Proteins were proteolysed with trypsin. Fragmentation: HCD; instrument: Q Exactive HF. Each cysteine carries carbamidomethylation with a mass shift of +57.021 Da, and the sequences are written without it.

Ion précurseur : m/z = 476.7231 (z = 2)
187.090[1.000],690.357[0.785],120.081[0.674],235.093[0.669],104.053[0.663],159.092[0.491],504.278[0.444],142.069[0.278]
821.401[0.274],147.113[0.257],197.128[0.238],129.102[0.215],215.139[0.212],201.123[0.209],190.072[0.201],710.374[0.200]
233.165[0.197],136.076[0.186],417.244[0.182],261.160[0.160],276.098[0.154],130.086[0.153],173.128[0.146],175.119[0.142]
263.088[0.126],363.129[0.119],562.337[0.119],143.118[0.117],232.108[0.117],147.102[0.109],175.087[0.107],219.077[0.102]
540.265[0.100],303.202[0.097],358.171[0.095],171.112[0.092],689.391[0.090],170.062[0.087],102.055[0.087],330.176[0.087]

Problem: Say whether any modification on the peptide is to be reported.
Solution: None to report.

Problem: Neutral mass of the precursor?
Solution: The neutral mass is 951.432 Da, from (m/z − 1.00728) × 2.

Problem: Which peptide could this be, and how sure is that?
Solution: MMWSGGGVK (99%)

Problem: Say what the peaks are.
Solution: 104.05 -> Imm-M, 129.10 -> y1-H2O, 130.09 -> y1-NH3, 147.11 -> y1, 159.09 -> Imm-W, 235.09 -> a2, 263.09 -> b2, 303.20 -> y3, 417.24 -> y5, 504.28 -> y6, 690.36 -> y7, 821.40 -> y8

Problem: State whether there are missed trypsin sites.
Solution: None present.

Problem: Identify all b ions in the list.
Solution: b2.

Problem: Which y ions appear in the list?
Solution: y1, y3, y5, y6, y7 and y8.